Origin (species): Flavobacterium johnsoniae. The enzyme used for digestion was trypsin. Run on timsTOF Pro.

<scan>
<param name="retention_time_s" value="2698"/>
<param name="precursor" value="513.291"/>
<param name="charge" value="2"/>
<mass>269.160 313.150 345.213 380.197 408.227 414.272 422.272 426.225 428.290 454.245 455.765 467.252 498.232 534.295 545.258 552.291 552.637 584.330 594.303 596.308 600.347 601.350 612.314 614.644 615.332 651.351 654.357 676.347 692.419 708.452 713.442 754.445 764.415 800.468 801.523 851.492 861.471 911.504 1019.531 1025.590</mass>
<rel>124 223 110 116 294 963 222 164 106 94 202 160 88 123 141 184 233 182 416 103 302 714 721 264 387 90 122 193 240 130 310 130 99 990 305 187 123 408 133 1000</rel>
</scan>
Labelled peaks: [(414.272, "y4"), (600.347, "y5 +W"), (713.442, "y6 +L"), (800.468, "y7 +S"), (313.150, "b3 +PQS"), (612.314, "b5 +LW"), (911.504, "y8-NH3"), (455.765, "y8-H2O++"), (408.227, "b4-H2O"), (594.303, "b5-H2O"), (861.471, "b8-H2O"), (454.245, "internal-WPAV")]
Proposed sequence: PQSLWPAVK
Certainty: 98%
Modified residues: none
Formula: C49H76N12O12
Calculated monoisotopic mass: 1024.5706 Da
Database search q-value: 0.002
Cleavage: one end was not made by the enzyme
Residues the ladder does not order: P1-Q2, P6-K9